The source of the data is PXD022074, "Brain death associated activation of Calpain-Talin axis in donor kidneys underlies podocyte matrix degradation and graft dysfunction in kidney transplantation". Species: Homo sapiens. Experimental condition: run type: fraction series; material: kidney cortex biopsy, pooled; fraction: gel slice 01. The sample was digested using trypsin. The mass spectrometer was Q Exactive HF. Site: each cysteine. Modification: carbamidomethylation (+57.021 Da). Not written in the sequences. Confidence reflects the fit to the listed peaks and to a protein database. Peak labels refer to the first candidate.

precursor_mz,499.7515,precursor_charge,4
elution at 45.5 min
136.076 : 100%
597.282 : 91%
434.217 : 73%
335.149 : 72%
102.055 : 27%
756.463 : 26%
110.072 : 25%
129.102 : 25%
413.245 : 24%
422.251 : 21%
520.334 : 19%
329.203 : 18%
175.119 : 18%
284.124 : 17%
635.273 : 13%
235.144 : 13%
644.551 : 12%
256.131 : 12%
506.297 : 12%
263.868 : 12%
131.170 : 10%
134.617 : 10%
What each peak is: 102.055 = Imm-E; 110.072 = Imm-H; 136.076 = Imm-Y; 175.119 = y1; 256.131 = internal SPA; 284.124 = internal PAD; 329.203 = b5^2+; 335.149 = y2; 413.245 = b7-H2O^2+; 422.251 = b7^2+; 434.217 = y3; 506.297 = b9^2+; 520.334 = b4; 597.282 = y4; 756.463 = b6
Sequence: LRLHHVSPADSGEYVCR
Conf.: 99%
Other possibilities: none
Elemental formula: C85H134N28O26S
Precursor error: +1.2 ppm
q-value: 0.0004
Source protein: Basement membrane-specific heparan sulfate proteoglycan core protein (HSPG2, P98160)
Residues: 2778-2794
Taxon: Homo sapiens
Precursor neutral mass: 1994.977 Da
Residues the ladder does not order: L1-H4, P8-A9, D10-E13